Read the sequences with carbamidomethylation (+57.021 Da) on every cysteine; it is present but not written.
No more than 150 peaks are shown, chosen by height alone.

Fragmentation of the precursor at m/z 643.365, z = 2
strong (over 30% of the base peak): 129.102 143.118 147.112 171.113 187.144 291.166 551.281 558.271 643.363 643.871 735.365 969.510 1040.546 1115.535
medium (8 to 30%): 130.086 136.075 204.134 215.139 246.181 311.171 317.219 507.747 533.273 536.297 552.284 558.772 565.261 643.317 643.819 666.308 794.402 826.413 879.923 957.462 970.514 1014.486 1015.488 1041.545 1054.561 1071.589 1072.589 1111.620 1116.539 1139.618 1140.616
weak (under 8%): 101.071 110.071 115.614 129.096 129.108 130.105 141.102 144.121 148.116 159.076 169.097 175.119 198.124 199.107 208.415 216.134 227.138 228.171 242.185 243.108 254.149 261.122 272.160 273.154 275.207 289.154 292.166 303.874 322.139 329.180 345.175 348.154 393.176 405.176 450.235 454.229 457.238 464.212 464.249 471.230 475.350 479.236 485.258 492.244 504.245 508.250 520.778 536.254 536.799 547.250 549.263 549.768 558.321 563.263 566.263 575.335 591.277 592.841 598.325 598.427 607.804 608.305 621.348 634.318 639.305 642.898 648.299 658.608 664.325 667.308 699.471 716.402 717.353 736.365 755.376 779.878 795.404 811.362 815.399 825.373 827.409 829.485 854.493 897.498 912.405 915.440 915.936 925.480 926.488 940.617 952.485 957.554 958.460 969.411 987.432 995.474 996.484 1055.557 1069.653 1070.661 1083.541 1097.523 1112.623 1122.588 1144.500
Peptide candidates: {"TINQIRQDAVK": 0.99}
Modifications: none
Chemical formula: C54H96N18O18
Theoretical neutral mass: 1284.7150 Da
Intensity explained: 41%
Bond coverage: 9 of 10
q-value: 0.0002
Protein match: Eukaryotic translation initiation factor 4 gamma 2 (EIF4G2, P78344)
Residues: 322-332
Neutral mass: 1284.715 Da
Stretches of unproven order: R6-Q7
Peaks accounted for: imm Q 101.071, y1-H2O 129.102, y1-NH3 130.086, y1-H2O iso1 130.105, y1 147.112, y1 iso1 148.116, a2 187.144, b2 215.139, y2-H2O 228.171, y2 246.181, b3-H2O 311.171, y3 317.219, b3 329.180, b4 457.238, int(RQDA) 471.230, b8++ 485.258, b9++ 520.778, y9++ 536.297, y9++ iso1 536.799, y10++ 592.841, p++ 643.363, p++ iso1 643.871, y6 716.402, y7 829.485, b7 854.493, b8-NH3 952.485, y8 957.554, b8 969.510, b8 iso1 970.514, b9 1040.546, b9 iso1 1041.545, y9-NH3 1054.561, y9-NH3 iso1 1055.557, y9 1071.589, y9 iso1 1072.589, a10 1111.620, a10 iso1 1112.623, b10-NH3 1122.588, b10 1139.618, b10 iso1 1140.616
Likely co-fragmented peptide: SKEQLTPLIKK, charge 2, m/z 642.90; its peaks: b2 216.134, y2 275.207, b3 345.175, y5 598.427, y6 699.471, b8 897.498, y8 940.617, y9 1069.653

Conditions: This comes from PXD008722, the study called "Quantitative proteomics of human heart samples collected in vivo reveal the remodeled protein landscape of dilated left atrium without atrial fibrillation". The biological material was derived from Homo sapiens. Experimental condition: material: right atrium biopsy; clinical group: mitral valve regurgitation; fraction: 3. Peptides were generated by digestion with trypsin. Peptides were fragmented with HCD and the spectra were recorded on Q Exactive.